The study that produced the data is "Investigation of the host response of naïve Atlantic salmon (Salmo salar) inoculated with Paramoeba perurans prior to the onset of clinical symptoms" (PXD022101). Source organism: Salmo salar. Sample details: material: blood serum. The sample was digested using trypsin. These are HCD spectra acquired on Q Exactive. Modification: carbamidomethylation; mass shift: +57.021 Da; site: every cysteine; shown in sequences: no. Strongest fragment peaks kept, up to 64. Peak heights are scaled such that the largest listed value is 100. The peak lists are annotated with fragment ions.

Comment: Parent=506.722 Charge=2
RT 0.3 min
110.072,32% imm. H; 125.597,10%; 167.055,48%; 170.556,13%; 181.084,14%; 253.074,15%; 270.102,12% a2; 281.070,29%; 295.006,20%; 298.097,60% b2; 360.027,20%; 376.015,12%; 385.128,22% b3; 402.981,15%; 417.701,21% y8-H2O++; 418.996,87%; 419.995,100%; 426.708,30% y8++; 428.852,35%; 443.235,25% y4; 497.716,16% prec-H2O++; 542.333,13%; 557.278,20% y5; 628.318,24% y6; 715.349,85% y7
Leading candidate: CHSANPNGR
Certainty: very strong
Modifications: only the fixed ones | Formula: C38H61N17O14S | Intensity explained: 45% | Cleavages seen: 5 of 8 | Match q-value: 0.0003 | Residues whose order the peaks leave open: P6-R9